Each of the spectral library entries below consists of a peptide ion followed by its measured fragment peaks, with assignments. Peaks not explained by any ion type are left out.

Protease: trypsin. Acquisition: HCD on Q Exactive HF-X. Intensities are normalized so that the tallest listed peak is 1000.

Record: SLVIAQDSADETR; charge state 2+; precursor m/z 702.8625
101.073 | 19 <immonium Q>
157.136 | 33 <internal IA-CO>
173.131 | 371 <a2>
175.122 | 40 <y1>
185.131 | 59 <internal IA>
185.168 | 183 <internal LV-CO>
200.106 | 30 <internal AQ>
201.126 | 942 <b2>
213.163 | 151 <internal LV>
244.096 | 14 <internal QD>
276.171 | 114 <y2>
282.186 | 26 <b3-H2O>
284.201 | 30 <internal VIA>
300.196 | 935 <b3>
313.191 | 31 <internal IAQ>
315.135 | 16 <internal AQD>
387.205 | 12 <y3-H2O>
395.272 | 22 <b4-H2O>
405.215 | 107 <y3>
413.282 | 144 <b4>
428.222 | 16 <internal IAQD>
452.200 | 51 <y8-H2O^2+>
456.324 | 34 <a5>
461.203 | 41 <y8^2+>
466.311 | 28 <b5-H2O>
484.320 | 66 <b5>
488.213 | 14 <y9-NH3^2+>
496.725 | 36 <y9^2+>
520.243 | 64 <y4>
553.266 | 33 <y10^2+>
591.283 | 65 <y5>
602.805 | 19 <y11^2+>
678.315 | 254 <y6>
793.344 | 348 <y7>
903.397 | 46 <y8-H2O>
904.378 | 119 <y8-NH3>
921.403 | 431 <y8>
974.426 | 17 <y9-H2O>
975.411 | 28 <y9-NH3>
992.442 | 1000 <y9>
1088.510 | 21 <y10-NH3>
1105.527 | 546 <y10>
1204.595 | 110 <y11>
Confidence: secure

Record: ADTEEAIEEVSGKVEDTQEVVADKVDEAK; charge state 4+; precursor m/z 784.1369
102.057 | 260 <immonium E>
129.104 | 538 <y1-H2O>
130.088 | 243 <y1-NH3>
147.115 | 540 <y1>
159.079 | 480 <a2>
187.074 | 968 <b2>
218.153 | 639 <y2>
270.112 | 324 <b3-H2O>
288.123 | 477 <b3>
360.144 | 273 <internal TEE>
372.182 | 340 <internal IEE>
399.156 | 378 <b4-H2O>
431.183 | 234 <internal TEEA>
528.201 | 221 <b5-H2O>
716.379 | 225 <y13^2+>
765.374 | 1000 <y14-NH3^2+>
779.886 | 257 <precursor-NH3^4+>
802.074 | 554 <y22^3+>
804.422 | 235 <y7>
839.771 | 461 <y23^3+>
863.451 | 716 <y24^3+>
875.460 | 534 <y8>
906.466 | 792 <y25^3+>
949.479 | 345 <y26^3+>
974.531 | 586 <y9>
980.515 | 242 <y18^2+>
983.167 | 228 <y27^3+>
1024.027 | 442 <y19^2+>
1073.573 | 420 <y20^2+>
1202.617 | 455 <y22^2+>
Confidence: secure

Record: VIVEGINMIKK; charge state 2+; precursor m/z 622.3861
129.104 | 439 <y1-H2O>
130.088 | 114 <y1-NH3>
147.115 | 222 <y1>
185.168 | 477 <a2>
213.163 | 352 <b2>
286.143 | 70 <internal VEG>
516.306 | 453 <y9^2+>
572.849 | 127 <y10^2+>
746.467 | 322 <y6>
803.493 | 128 <y7>
932.541 | 143 <y8>
1013.595 | 57 <y9-H2O>
1014.577 | 108 <y9-NH3>
1031.604 | 1000 <y9>
Confidence: secure

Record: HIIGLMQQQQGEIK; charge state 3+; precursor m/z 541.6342
101.073 | 389 <immonium Q>
102.057 | 138 <immonium E>
104.055 | 902 <immonium M>
110.073 | 223 <immonium H>
129.104 | 610 <y1-H2O>
130.088 | 215 <y1-NH3>
147.115 | 406 <y1>
223.159 | 303 <a2>
251.154 | 338 <b2>
260.201 | 271 <y2>
300.160 | 125 <internal GEI>
421.262 | 392 <b4>
446.268 | 227 <y4>
506.353 | 239 <a5>
534.348 | 1000 <b5>
557.303 | 155 <y5-NH3>
665.390 | 344 <b6>
685.363 | 184 <y6-NH3>
702.387 | 256 <y6>
813.423 | 218 <y7-NH3>
830.447 | 183 <y7>
941.485 | 154 <y8-NH3>
Confidence: secure

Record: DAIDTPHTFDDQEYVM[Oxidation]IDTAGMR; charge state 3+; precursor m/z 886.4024
120.083 | 134 <immonium F>
136.078 | 1000 <immonium Y>
159.079 | 208 <a2>
175.122 | 351 <y1>
187.074 | 331 <b2>
300.160 | 235 <b3>
363.186 | 254 <y3>
415.187 | 164 <b4>
434.225 | 157 <y4>
455.717 | 154 <y8^2+>
516.241 | 123 <b5>
535.273 | 502 <y5>
650.301 | 931 <y6>
743.320 | 271 <b13^2+>
763.387 | 854 <y7>
846.423 | 527 <y8-CH4SO>
910.424 | 911 <y8>
945.498 | 252 <y9-CH4SO>
1009.495 | 426 <y9>
1172.561 | 223 <y10>
1228.540 | 129 <b11>
1485.635 | 390 <b13>
Confidence: secure

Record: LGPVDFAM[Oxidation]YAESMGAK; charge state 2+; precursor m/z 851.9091
120.083 | 332 <immonium F>
129.104 | 414 <y1-H2O>
130.088 | 256 <y1-NH3>
136.078 | 414 <immonium Y>
147.115 | 530 <y1>
200.142 | 645 <y2-H2O>
201.127 | 290 <y2-NH3>
218.154 | 239 <y2>
254.153 | 414 <internal GPV>
268.170 | 401 <b3>
275.176 | 376 <y3>
312.160 | 879 <internal PVD>
339.244 | 636 <a4>
367.239 | 623 <b4>
369.181 | 488 <internal GPVD>
406.217 | 206 <y4>
464.255 | 221 <b5-H2O>
482.270 | 326 <b5>
493.250 | 496 <y5>
622.295 | 361 <y6>
693.332 | 491 <y7>
734.855 | 246 <y14-CH4SO^2+>
766.850 | 869 <y14^2+>
795.361 | 241 <y15^2+>
856.398 | 579 <y8>
939.438 | 383 <y9-CH4SO>
1003.432 | 540 <y9>
1010.476 | 530 <b9>
1074.475 | 759 <y10>
1157.542 | 360 <y11-CH4SO>
1221.541 | 551 <y11>
1272.577 | 502 <y12-CH4SO>
1336.577 | 1000 <y12>
Confidence: secure